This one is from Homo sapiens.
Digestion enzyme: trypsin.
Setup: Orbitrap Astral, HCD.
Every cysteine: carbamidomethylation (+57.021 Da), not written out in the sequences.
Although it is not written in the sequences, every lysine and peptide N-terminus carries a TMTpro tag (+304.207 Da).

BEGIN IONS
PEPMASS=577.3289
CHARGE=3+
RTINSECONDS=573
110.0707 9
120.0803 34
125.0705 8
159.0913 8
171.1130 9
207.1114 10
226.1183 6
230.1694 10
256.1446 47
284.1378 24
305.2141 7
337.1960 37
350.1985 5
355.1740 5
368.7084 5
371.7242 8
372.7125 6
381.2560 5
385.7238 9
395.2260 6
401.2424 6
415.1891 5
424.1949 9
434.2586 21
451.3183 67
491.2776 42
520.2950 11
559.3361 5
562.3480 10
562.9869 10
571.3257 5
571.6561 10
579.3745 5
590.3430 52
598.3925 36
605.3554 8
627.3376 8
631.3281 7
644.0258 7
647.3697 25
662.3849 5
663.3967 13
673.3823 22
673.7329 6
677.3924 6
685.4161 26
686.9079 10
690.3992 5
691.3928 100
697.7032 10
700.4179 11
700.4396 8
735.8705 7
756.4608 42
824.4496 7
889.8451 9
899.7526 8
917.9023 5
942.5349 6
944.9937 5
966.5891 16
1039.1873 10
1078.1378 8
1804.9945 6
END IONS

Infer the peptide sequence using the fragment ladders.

Precursor record: m/z 577.3289 | charge 3+ | neutral mass 1728.965 Da.

y ladder (C-terminus first), start = water + proton (19.018):
y1 451.3183: +432.3005 = K(+304.21)
y2 598.3925: +147.0742 = F
y3 685.4161: +87.0236 = S
y4 756.4608: +71.0447 = A
y5 942.5349: +186.0741 = W
Whole peptide (MH+) minus the last y ion: 787.44 = unidentified residues

b series read N-terminus first; origin at a proton (1.007):
b1 434.2586: +433.2513 = E with the terminal +304.21
b2 491.2776: +57.0190 = G
b3 590.3430: +99.0654 = V
b4 691.3928: +101.0498 = T

The complement of y 942.5349 lies 97.05 from b 691.3928: P

Peptide matched to the spectrum: EGVTPWASFK, computed mass 1728.970 Da.

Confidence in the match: secure
Explained peaks:
691.39,b4
451.32,y1
590.34,b3
256.14,int. PW-CO
756.46,y4
491.28,b2
598.39,y2
120.08,imm. F
685.42,y3
284.14,int. PW
673.38,b4-H2O
434.26,b1
663.40,a4
520.30,y6++
571.66,precursor-NH3+++
562.35,a3
159.09,imm. W
305.21,whole tag
942.53,y5
571.33,precursor-H2O+++
355.17,int. PWA